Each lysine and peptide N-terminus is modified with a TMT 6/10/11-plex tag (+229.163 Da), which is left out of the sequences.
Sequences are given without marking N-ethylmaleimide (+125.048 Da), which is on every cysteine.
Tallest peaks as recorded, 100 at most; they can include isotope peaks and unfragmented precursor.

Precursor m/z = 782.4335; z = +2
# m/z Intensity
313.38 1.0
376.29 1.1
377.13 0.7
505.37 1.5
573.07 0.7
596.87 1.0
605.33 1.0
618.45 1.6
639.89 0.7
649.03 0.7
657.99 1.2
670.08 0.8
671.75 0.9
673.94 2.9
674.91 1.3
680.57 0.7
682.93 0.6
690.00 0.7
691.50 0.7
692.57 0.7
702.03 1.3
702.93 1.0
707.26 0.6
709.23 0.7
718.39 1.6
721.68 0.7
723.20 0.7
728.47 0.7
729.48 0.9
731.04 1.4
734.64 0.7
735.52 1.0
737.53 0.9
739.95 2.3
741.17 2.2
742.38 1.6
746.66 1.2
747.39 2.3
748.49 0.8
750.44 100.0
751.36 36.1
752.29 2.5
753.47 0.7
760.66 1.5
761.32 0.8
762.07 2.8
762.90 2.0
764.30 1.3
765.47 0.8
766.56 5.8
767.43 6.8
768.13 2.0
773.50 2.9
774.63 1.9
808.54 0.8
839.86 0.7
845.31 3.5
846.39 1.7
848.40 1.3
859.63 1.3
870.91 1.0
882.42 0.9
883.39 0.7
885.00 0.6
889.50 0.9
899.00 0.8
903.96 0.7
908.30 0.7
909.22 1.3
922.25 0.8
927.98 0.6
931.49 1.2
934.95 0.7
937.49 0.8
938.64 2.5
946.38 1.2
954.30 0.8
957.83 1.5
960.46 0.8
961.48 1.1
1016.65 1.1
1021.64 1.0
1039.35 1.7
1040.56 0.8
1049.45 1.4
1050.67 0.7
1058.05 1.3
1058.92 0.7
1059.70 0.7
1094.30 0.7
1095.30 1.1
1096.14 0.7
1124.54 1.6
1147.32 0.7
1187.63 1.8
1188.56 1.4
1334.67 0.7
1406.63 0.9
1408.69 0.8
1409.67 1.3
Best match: M(+15.99)CLVEIEK - highly likely
Modifications: oxidation on M1; Theoretical neutral mass: 1562.8454 Da; Bonds covered: 1 of 7; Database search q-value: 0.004; Protein match: NADH-ubiquinone oxidoreductase 75 kDa subunit, mitochondrial (Ndufs1, Q91VD9); Position in protein: 77-84; Observed mass: 1562.852 Da; Order not shown by the fragments: M1-V4, E5-K8
Peak assignments:
747.39	y4
748.49	y4 13C
773.50	parent-H2O++

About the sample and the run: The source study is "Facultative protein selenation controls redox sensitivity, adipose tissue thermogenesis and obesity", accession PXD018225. The sample comes from Mus musculus. The enzyme used for digestion was trypsin. The fragmentation method was CID, and the measurements were made on LTQ Orbitrap Velos. Fragment tolerance: 0.5 m/z.